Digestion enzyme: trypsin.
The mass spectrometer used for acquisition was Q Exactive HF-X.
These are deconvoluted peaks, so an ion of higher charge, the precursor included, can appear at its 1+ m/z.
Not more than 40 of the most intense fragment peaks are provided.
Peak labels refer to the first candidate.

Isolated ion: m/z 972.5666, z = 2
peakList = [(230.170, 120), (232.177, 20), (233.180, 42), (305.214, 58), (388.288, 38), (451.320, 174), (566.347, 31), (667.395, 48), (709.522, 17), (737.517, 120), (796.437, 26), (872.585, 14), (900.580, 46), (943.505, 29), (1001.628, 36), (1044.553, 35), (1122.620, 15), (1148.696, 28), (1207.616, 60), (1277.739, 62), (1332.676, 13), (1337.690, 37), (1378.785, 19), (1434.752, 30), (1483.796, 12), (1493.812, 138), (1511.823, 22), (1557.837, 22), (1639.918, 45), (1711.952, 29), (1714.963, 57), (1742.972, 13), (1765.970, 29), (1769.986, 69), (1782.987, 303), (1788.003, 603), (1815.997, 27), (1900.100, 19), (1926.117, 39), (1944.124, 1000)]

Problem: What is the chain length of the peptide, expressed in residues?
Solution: Residues: 8.

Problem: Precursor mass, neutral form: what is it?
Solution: The m/z less the proton mass (1.00728), all multiplied by 2, is 1943.119 Da.

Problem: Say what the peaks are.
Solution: 451.320 = y1, 566.347 = y2, 667.395 = y3, 796.437 = y4, 943.505 = y5, 1044.553 = y6, 1207.616 = y7, 737.517 = b1, 900.580 = b2, 1001.628 = b3, 1148.696 = b4, 1277.739 = b5, 1378.785 = b6, 1493.812 = b7, 709.522 = a1, 872.585 = a2, 1944.124 = p, 305.214 = intact tag

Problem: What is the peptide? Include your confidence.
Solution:
* (+304.21)-K(+304.21)YTFETDK(+304.21) [99%]

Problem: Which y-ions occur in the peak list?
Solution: y1, y2, y3, y4, y5, y6 and y7.

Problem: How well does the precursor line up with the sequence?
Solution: Computed m/z 972.5666, giving 0.0 ppm error.

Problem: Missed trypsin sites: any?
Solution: 1 in total, after K1.